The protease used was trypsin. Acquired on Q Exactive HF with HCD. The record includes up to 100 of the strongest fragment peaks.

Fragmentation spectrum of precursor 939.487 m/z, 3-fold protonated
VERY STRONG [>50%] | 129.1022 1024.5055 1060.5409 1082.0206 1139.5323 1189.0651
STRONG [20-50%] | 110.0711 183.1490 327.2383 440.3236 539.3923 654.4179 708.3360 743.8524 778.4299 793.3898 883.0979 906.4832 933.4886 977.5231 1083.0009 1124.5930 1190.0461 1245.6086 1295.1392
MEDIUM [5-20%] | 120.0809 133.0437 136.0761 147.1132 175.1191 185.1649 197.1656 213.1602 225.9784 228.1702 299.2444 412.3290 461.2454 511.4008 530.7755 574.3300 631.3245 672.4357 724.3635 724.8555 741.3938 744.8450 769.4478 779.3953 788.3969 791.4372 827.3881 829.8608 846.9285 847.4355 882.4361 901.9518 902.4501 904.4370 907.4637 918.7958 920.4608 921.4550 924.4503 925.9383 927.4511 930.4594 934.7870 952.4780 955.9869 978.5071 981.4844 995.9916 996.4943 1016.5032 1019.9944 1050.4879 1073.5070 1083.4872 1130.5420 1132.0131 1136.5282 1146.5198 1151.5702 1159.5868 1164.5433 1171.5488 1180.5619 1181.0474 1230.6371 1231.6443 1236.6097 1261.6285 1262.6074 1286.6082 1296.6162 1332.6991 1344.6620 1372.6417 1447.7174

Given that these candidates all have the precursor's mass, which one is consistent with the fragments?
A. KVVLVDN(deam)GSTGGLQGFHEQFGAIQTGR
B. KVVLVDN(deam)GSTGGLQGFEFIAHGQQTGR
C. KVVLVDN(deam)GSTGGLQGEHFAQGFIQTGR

KVVLVDN(deam)GSTGGLQGEHFAQGFIQTGR (C).

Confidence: 0.99
Peak assignments:
1139.5323 → y22^2
1024.5055 → y20^2
1082.0206 → y21^2
1189.0651 → y23^2
1295.1392 → y25^2
1245.6086 → y24^2
539.3923 → b5
977.5231 → y9
1124.5930 → y10
440.3236 → b4
933.4886 → prec-H2O^3
327.2383 → b3
778.4299 → y7
110.0711 → imm(H)
906.4832 → y8
654.4179 → b6
769.4478 → b7
631.3245 → y11^2
1261.6285 → y11
902.4501 → y17^2 isotope
461.2454 → y4
996.4943 → y19^2 isotope
847.4355 → b17^2 isotope
511.4008 → a5
952.4780 → y18^2
120.0809 → imm(F)
1447.7174 → y13
846.9285 → b17^2
412.3290 → a4
228.1702 → b2
213.1602 → int VL
995.9916 → y19^2
779.3953 → y14-H2O^2
724.3635 → y13^2
185.1649 → int VL-CO
920.4608 → b18^2
175.1191 → y1
299.2444 → a3
1130.5420 → y22-H2O^2
1180.5619 → y23-NH3^2
955.9869 → b19^2
1236.6097 → y24-H2O^2
788.3969 → y14^2
1344.6620 → y26^2
1073.5070 → y21-NH3^2
901.9518 → y17^2
574.3300 → y5
1286.6082 → y25-NH3^2